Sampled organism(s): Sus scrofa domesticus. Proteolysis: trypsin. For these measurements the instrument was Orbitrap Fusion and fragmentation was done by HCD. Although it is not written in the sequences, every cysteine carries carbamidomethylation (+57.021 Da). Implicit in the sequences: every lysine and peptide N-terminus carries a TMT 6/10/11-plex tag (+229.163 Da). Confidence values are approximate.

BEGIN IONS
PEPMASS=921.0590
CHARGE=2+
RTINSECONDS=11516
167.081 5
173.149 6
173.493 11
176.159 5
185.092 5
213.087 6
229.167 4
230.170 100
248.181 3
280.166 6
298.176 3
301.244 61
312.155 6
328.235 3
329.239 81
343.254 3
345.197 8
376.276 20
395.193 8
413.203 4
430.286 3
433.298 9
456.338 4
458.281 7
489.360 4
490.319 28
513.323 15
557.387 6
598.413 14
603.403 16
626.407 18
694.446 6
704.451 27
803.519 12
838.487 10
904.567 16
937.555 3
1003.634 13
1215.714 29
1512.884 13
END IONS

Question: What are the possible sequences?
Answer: VPSLPDVTVTLGGK
Reliability: 99%

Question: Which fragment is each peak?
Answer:
y1 376.276
y2 433.298
y3 490.319
y4 603.403
y5 704.451
y6 803.519
y7 904.567
y8 1003.634
y10 1215.714
y13 1512.884
b1 329.239
b3 513.323
b4 626.407
b6 838.487
b7 937.555
a1 301.244
a4 598.413
int(PS-H2O) 167.081
int(PS) 185.092
int(PD) 213.087
int(PSL-H2O) 280.166
int(PSL) 298.176
int(PDV) 312.155
int(SLPD) 413.203
cleaved tag 230.170

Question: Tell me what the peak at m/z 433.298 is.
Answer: The peak at m/z 433.298 is y2: the last 2 residues (GK), charge 1+.

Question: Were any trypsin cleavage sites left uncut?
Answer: No.

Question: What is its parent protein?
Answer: Cathepsin D (CTSD, P00795), residues 267 to 280; number of other genes with the same peptide: 9.

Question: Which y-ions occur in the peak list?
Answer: y1, y2, y3, y4, y5, y6, y7, y8, y10 and y13.